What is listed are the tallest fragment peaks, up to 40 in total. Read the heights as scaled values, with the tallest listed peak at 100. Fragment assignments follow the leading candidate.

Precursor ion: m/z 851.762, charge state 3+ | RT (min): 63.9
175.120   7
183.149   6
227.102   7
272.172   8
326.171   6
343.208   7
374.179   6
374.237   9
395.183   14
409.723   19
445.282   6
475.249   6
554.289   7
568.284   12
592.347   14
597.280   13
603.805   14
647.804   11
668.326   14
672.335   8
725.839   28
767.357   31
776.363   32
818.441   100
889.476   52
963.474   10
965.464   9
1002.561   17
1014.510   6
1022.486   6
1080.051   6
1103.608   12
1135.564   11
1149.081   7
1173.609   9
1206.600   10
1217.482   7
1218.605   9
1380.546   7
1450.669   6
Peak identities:
227.102,int(PE)
374.237,y3
395.183,b3
409.723,y7^2+
568.284,b10^2+
592.347,y5
603.805,b11^2+
668.326,b12^2+
672.335,int(PEFANL)
725.839,b13^2+
767.357,b14-H2O^2+
776.363,b14^2+
818.441,y7
889.476,y8
965.464,b8
1002.561,y9
1022.486,b9
1080.051,y20^2+
1103.608,y10
1135.564,b10
1206.600,b11
1450.669,b13
Top candidate: WAHAVREDGLAEDTLAPEFANLK
Match probability: 0.99
Molecular formula: C114H173N31O36
Calculated monoisotopic mass: 2552.2660 Da
Explained intensity: 76%
Bonds covered: 12 of 22
Source protein: Protein Shroom3 (Shroom3, Q9QXN0)
Species: Mus musculus
Precursor neutral mass: 2552.264 Da
Order not shown by the fragments: W1-H3, A4-D8, P17-E18, F19-A20, N21-K23

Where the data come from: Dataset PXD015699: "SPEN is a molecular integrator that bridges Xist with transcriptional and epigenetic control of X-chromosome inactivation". The sample was prepared from Mus musculus. Recorded for this sample: material: nuclear extract; extract: GFP-trap immunoprecipitate. Proteins were digested with trypsin. The instrument was Q Exactive HF-X, and the fragmentation method was HCD.